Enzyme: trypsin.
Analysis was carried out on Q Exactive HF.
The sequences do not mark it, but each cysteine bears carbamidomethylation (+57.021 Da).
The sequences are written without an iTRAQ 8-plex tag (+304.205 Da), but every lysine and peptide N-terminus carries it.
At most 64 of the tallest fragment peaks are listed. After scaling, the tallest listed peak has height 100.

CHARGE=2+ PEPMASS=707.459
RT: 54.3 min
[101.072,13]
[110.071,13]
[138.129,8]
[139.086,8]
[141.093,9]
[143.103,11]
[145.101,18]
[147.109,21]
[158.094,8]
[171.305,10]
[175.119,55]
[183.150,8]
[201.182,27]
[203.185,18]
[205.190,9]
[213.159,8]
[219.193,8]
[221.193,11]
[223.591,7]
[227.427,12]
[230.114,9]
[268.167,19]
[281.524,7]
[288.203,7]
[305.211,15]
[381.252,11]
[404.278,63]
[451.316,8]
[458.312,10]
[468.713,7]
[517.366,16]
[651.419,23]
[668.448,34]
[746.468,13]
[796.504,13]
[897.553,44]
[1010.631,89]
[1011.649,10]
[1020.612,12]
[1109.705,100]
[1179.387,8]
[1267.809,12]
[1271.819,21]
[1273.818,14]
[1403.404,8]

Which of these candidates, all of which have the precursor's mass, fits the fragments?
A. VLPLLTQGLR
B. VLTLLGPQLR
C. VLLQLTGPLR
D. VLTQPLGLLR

VLTQPLGLLR, option D.

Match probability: 0.99
Assignments: 101.072 is imm. Q; 158.094 is y1-NH3; 175.119 is y1; 230.114 is internal-TQ; 268.167 is internal-PLG; 288.203 is y2; 305.211 is intact tag; 381.252 is internal-PLGL; 404.278 is b1; 458.312 is y4; 517.366 is b2; 651.419 is y6-NH3; 668.448 is y6; 746.468 is b4; 796.504 is y7; 897.553 is y8; 1010.631 is y9